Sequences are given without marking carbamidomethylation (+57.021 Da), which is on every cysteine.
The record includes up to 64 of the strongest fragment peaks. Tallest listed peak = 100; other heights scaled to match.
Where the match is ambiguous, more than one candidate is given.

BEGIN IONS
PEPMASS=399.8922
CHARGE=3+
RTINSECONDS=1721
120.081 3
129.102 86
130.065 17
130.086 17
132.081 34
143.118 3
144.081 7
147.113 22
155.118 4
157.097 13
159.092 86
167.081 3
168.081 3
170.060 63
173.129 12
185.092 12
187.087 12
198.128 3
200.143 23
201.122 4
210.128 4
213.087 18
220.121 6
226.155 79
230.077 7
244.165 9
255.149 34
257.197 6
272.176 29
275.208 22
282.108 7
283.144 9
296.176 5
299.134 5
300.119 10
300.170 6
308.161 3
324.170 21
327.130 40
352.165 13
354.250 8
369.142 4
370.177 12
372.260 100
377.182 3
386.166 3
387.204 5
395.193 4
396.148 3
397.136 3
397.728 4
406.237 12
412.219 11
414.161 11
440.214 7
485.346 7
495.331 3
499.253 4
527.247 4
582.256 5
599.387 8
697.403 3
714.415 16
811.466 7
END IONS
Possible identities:
* WLSPDNIPKK (99%)
Modifications: none
Calculated monoisotopic mass: 1196.6554 Da
Precursor mass error: -0.5 ppm
Neutral mass: 1196.655 Da
Stretches of unproven order: W1-L2
Peak assignments: y1 147.113; y2 275.208; y3 372.260; y4 485.346; y5 599.387; y6 714.415; y7 811.466; y7++ 406.237; b2 300.170; b3 387.204; y1-H2O 129.102; y1-NH3 130.086; y2-H2O 257.197; y3-H2O 354.250; y7-NH3++ 397.728; a2 272.176; SPD-H2O internal 282.108; SPD internal 300.119; PDN internal 327.130; SPDN internal 414.161; PDNI internal 440.214; imm(W) 159.092

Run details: Sample conditions: run type: standard. The fragmentation method was HCD. The sample consists of synthetic peptides.